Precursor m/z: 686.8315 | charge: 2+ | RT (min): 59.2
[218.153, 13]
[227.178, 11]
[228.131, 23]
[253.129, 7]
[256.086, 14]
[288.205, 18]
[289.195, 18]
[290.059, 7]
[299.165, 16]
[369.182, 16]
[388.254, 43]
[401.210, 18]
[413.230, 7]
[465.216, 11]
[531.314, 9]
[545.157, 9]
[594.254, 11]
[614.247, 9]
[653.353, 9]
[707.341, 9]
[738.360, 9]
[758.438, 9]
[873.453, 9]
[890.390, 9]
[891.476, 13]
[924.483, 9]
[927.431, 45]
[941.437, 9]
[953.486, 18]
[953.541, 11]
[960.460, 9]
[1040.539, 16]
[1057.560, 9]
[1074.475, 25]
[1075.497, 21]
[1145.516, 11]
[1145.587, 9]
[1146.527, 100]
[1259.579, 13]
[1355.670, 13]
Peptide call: INAFGYLEC[Carbamidomethyl]SAK
P(correct): 0.99
Chemical formula: C61H93N15O19S
Calculated mass: 1371.6493 Da
Explained intensity: 28%
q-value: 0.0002
Neutral mass: 1371.648 Da
Stretches of unproven order: G5-Y6, C9-S10, A11-K12
Ions assigned:
[218.153, 13] <y2>
[227.178, 11] <unknown>
[228.131, 23] <b2>
[253.129, 7] <unknown>
[256.086, 14] <unknown>
[288.205, 18] <unknown>
[289.195, 18] <unknown>
[290.059, 7] <unknown>
[299.165, 16] <b3>
[369.182, 16] <unknown>
[388.254, 43] <unknown>
[401.210, 18] <unknown>
[413.230, 7] <unknown>
[465.216, 11] <y4>
[531.314, 9] <unknown>
[545.157, 9] <unknown>
[594.254, 11] <y5>
[614.247, 9] <unknown>
[653.353, 9] <unknown>
[707.341, 9] <y6>
[738.360, 9] <unknown>
[758.438, 9] <unknown>
[873.453, 9] <unknown>
[890.390, 9] <unknown>
[891.476, 13] <unknown>
[924.483, 9] <unknown>
[927.431, 45] <y8>
[941.437, 9] <unknown>
[953.486, 18] <unknown>
[953.541, 11] <unknown>
[960.460, 9] <unknown>
[1040.539, 16] <unknown>
[1057.560, 9] <unknown>
[1074.475, 25] <y9>
[1075.497, 21] <unknown>
[1145.516, 11] <y10>
[1145.587, 9] <unknown>
[1146.527, 100] <unknown>
[1259.579, 13] <y11>
[1355.670, 13] <unknown>

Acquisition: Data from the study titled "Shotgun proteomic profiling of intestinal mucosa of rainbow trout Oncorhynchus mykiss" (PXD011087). Source species: Oncorhynchus mykiss. Sample details: material: posterior intestinal mucosa; treatment: Yersinia ruckeri biotype 2 (A7959-11) bath exposure; time: 3 days post exposure; extract: FASP tryptic digest. The proteins underwent trypsin digestion. The experiment used TripleTOF 5600 as its mass spectrometer.